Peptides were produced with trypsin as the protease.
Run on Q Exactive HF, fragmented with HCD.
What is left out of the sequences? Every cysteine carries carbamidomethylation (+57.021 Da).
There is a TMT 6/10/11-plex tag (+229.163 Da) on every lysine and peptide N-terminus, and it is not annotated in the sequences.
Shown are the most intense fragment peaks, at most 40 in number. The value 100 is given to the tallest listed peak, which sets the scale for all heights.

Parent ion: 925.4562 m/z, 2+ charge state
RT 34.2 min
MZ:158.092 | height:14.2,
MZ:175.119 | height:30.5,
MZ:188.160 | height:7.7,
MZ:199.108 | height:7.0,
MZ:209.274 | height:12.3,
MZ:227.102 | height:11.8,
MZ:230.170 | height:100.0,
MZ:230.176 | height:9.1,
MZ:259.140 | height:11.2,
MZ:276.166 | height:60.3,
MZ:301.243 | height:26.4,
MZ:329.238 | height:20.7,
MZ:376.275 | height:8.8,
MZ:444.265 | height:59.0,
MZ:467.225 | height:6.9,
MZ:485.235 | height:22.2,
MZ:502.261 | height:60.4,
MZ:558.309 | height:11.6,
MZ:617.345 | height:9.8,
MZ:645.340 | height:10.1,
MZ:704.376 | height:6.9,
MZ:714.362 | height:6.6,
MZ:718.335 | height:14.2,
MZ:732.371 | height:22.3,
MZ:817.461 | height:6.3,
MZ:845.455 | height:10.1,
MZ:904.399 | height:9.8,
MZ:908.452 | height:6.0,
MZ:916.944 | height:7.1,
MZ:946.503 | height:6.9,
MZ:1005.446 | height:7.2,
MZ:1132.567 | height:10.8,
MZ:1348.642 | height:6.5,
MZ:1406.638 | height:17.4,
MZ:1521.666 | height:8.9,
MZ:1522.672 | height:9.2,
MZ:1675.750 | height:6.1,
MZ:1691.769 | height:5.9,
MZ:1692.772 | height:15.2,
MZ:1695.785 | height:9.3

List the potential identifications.
* VDNSSLTGESEPQ(+0.98)TR (0.98)

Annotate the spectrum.
y1 175.119 | y2 276.166 | y4 502.261 | y6 718.335 | y8 904.399 | y9 1005.446 | y13 1406.638 | y14 1521.666 | b1 329.238 | b2 444.265 | b3 558.309 | b4 645.340 | b5 732.371 | b6 845.455 | b7 946.503 | b9 1132.567 | b11 1348.642 | y1-NH3 158.092 | y2-NH3 259.140 | y4-NH3 485.235 | b5-H2O 714.362 | a1 301.243 | a4 617.345 | a5 704.376 | a6 817.461 | precursor-NH3^2+ 916.944 | internal EP-CO 199.108 | internal EP 227.102 | tag ion 230.170 | y14 M+1 1522.672

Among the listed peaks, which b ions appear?
b1, b2, b3, b4, b5, b6, b7, b9 and b11.

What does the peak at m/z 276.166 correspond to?
The ion observed at m/z 276.166 is y2. It represents the last 2 residues (TR), charge 1+.